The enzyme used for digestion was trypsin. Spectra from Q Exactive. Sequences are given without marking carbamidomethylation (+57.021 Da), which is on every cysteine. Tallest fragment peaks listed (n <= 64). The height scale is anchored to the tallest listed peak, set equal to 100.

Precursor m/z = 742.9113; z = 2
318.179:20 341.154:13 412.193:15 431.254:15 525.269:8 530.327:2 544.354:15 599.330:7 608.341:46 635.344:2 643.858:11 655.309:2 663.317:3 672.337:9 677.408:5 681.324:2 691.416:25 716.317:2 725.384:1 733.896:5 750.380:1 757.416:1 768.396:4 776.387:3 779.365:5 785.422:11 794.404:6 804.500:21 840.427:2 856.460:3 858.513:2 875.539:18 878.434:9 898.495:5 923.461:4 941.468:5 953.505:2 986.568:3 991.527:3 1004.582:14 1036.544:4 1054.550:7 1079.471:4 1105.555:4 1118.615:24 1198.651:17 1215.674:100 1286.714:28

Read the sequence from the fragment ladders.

Precursor (2+) at m/z 742.9113: neutral mass 1483.808 Da.

y series (read from the C-terminus; start 19.018, water plus a proton):
y? 318.179: +299.161 = possibly L/I + W (order not shown)
y? 431.254: +113.075 = L/I
y? 544.354: +113.100 = L/I
y? 691.416: +147.062 = F
y? 804.500: +113.084 = L/I
y? 875.539: +71.039 = A
y? 1004.582: +129.043 = E
y? 1118.615: +114.033 = N
y? 1215.674: +97.059 = P
y? 1286.714: +71.040 = A
Spacing between the final y ion and MH+: 198.10 = possibly P + T (order not shown)

Beginning at a proton (1.007), read the b ions from the N-terminus:
b? 681.324: +680.317 = an unassigned stretch
b? 794.404: +113.080 = L/I
b? 941.468: +147.064 = F
b? 1054.550: +113.082 = L/I

Reading, N- to C-terminus: <gap 198.10>APNEALFLL<gap 299.161> (unresolved stretches are given as masses). L = Leu or Ile.

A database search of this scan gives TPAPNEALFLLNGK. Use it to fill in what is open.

198.10 Da is TP, whose residues add up to 198.100.
299.161 Da is NGK, whose residues add up to 299.159.
The peptide's calculated mass is 1483.803 Da.

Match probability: 99%
Fragment assignments: 318.179 y3, 431.254 y4, 544.354 y5, 691.416 y6, 804.500 y7, 875.539 y8, 1004.582 y9, 1118.615 y10, 1215.674 y11, 608.341 y11++, 1286.714 y12, 643.858 y12++, 681.324 b7, 794.404 b8, 941.468 b9, 1054.550 b10, 858.513 y8-NH3, 986.568 y9-H2O, 1198.651 y11-NH3, 599.330 y11-H2O++, 635.344 y12-NH3++, 663.317 b7-H2O, 776.387 b8-H2O, 923.461 b9-H2O, 1036.544 b10-H2O, 733.896 precursor-H2O++, 525.269 int(PNEAL), 672.337 int(PNEALF)